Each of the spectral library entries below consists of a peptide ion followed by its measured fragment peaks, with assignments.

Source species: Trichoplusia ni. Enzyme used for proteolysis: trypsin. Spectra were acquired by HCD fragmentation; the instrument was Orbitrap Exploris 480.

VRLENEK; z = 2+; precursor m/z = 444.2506
129.103 97 y1-18
130.087 61 y1-17
139.088 3
147.114 69 y1
157.098 3
158.094 5
186.088 4
195.114 3
197.129 3
216.099 2 internal EN-28
239.152 38 b2-17
240.136 10
241.119 3
243.136 3 internal LE
244.094 3 internal EN
256.179 20 b2
258.146 34 y2-18
276.157 10 y2
306.679 6 b5^2+
337.153 3
341.268 4 a3
348.688 2
352.236 3 b3-17
357.179 4 internal LEN
364.167 4
369.263 8 b3
373.175 3 y3-17
387.218 7
390.201 10 y3
394.720 5 y6^2+
408.733 7
409.214 11
417.729 3
427.231 5
435.247 17 precursor-18^2+
435.741 23 precursor-17^2+
470.311 15 a4
481.281 4 b4-17
498.307 52 b4
504.282 3
515.332 8
519.244 4 y4
527.228 3
567.328 8
584.354 11 a5
595.325 5 b5-17
612.350 100 b5
614.332 4
625.292 6
630.357 3
632.328 16 y5
696.374 2
713.399 84 a6
719.407 5
723.381 5 b6-18
724.365 11 b6-17
741.393 73 b6
743.382 4
753.397 3
754.385 2
758.421 12
759.408 28
771.404 13 y6-17
788.431 6 y6
Probability: 99%

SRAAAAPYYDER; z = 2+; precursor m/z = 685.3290
129.103 2
136.077 7 imm. Y
158.094 3 y1-17
175.120 28 y1
185.093 3
201.071 2
214.120 2 internal AAA
227.115 16 b2-17
244.142 8 b2
245.078 2 internal DE
246.092 3
261.125 2 internal PY
269.127 3
281.126 2
286.153 3 y2-18
287.137 5 y2-17
298.153 9 b3-17
304.163 100 y2
313.176 3 b7^2+
315.179 2 b3
341.195 2
369.190 6 b4-17
402.165 2 y3-17
419.192 2 y3
429.261 1 a5
440.228 4 b5-17
452.265 1
457.254 3 b5
500.297 3 a6
511.265 3 b6-17
513.316 4
528.292 13 b6
539.216 5 internal PYYD
565.229 2 y4-17
582.256 2 y4
633.302 3 y11-17^2+
641.817 2 y11^2+
664.320 1
664.825 2
670.327 3
676.331 4 precursor-18^2+
702.392 2
750.405 2
760.416 4 a8
788.413 9 b8
814.407 2
815.415 2
825.345 2 y6-17
842.374 18 y6
874.441 3
913.409 11 y7
923.479 5 a9
951.474 4 b9
961.472 6
968.500 3
984.450 11 y8
994.517 7
1055.487 9 y9
1066.503 88 b10
1124.539 2
1126.522 19 y10
1167.544 3 a11
1195.544 8 b11
1213.552 3
Probability: 99%

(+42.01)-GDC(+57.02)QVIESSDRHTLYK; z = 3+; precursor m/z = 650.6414
129.103 28 y1-18
130.087 14 y1-17
133.044 49 imm. C(cam)
133.062 37
136.077 12 imm. Y
143.119 9
147.114 33 y1
171.114 9
178.066 9
185.057 8
185.167 20 internal VI-28
200.141 10 internal QV-28
213.162 8 internal VI
215.068 47 b2
228.136 10 internal QV
232.094 50
246.111 11
268.168 8
276.067 17 internal DC(+57.02)
284.090 27
289.098 32 internal C(+57.02)Q
310.178 45 y2
351.206 11
372.228 10
375.099 24 b3
388.169 10 internal C(+57.02)QV
404.127 12 internal DC(+57.02)Q
412.151 9
412.755 14
423.264 8 y3
463.723 8
472.290 22
485.149 10 b4-18
503.158 14 b4
553.787 32 y9^2+
567.946 9
568.778 9
569.801 9
571.360 14
602.231 10 b5
609.303 18 y10-18^2+
618.309 39 y10^2+
665.847 9 y11-18^2+
666.345 9 y11-18^2+ 13C
672.410 20
674.851 100 y11^2+
687.350 9
715.876 8 y12-17^2+
724.386 75 y12^2+
743.450 8
770.901 9
779.411 11 y13-18^2+
779.905 54 y13-17^2+
788.416 23 y13^2+
817.474 12 y6
842.518 11
868.432 9 y14^2+
915.435 10
926.443 11
1039.528 9
1106.568 18 y9
1138.593 8
1235.607 24 y10
1348.696 14 y11
Probability: 99%

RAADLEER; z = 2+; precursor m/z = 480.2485
129.067 9
141.103 9
157.109 20 y1-18
158.093 19 y1-17
169.098 8
172.073 5
175.120 75 y1
211.120 7 b2-17
232.636 5
240.100 8
253.091 5
269.126 14
302.924 5
304.163 100 y2
315.205 9
342.228 6
397.185 22 b4-17
414.212 77 b4
433.201 5
444.189 5
450.727 7
459.239 8
462.733 11
471.247 13 precursor-18^2+
471.738 86 precursor-17^2+
527.297 17 b5
546.292 59 y4
590.290 6
628.346 31 a6
639.314 13 b6-17
656.340 73 b6
703.378 8
732.360 26 y6
740.365 8
757.389 20 a7
768.352 6 b7-17
785.387 28 b7
786.375 8 y7-17
803.395 52 y7
813.380 7
900.446 20
Probability: 99%

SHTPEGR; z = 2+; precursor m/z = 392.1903
128.324 12
146.297 11
166.063 13
175.120 12 y1
179.095 12
208.073 23
225.100 100 b2
232.142 21 y2
291.958 12
326.148 22 b3
339.673 11 y6-18^2+
458.240 90 y4
559.288 53 y5
778.316 13
Probability: 99%

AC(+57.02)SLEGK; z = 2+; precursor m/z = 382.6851
120.082 6
129.103 31 y1-18
130.087 8 y1-17
133.044 17 imm. C(cam)
137.834 5
147.114 9 y1
173.130 20 internal SL-28
186.125 15 y2-18
201.125 14 internal SL
204.081 24 a2
204.135 76 y2
215.049 27
228.099 7
232.077 20 b2
248.072 7 internal C(+57.02)S
315.168 37 y3-18
325.426 5
328.432 5
330.167 5 internal SLE
333.178 28 y3
338.163 7 y6-18^2+
371.454 5
376.691 5
446.263 25 y4
457.542 6
533.296 100 y5
533.341 8
693.330 27 y6
Probability: 99%